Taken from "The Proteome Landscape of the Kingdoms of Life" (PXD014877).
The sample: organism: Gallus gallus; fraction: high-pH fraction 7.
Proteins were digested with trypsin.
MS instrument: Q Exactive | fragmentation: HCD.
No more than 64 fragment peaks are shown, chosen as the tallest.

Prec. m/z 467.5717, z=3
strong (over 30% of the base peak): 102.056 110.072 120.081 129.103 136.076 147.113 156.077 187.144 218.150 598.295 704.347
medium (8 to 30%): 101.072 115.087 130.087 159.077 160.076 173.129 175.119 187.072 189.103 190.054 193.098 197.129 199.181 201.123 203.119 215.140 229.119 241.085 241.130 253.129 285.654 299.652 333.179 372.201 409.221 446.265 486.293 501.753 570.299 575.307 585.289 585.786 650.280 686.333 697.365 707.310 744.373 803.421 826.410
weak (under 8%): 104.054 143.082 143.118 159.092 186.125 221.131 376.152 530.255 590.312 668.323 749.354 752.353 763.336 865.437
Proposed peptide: (cam)-TRGPEVEELDAK
How sure: 0.85
Modifications: carbamidomethylation on the N-terminus; Mass error: -0.8 ppm; Share of listed intensity explained: 45%; Cleavages seen: 9 of 11; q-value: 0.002; Organism: Gallus gallus; Residues the ladder does not order: R2-G3, P4-E5
Peaks accounted for:
| m/z | ion |
|---|---|
| 102.056 | immonium E |
| 129.103 | y1-H2O+ |
| 130.087 | y1-NH3+ |
| 147.113 | y1+ |
| 159.077 | b1+ |
| 201.123 | y2-NH3+ |
| 218.150 | y2+ |
| 299.652 | b5++ |
| 333.179 | y3+ |
| 372.201 | b3+ |
| 446.265 | y4+ |
| 570.299 | a5+ |
| 575.307 | y5+ |
| 598.295 | b5+ |
| 686.333 | y6-H2O+ |
| 697.365 | b6+ |
| 704.347 | y6+ |
| 803.421 | y7+ |
| 826.410 | b7+ |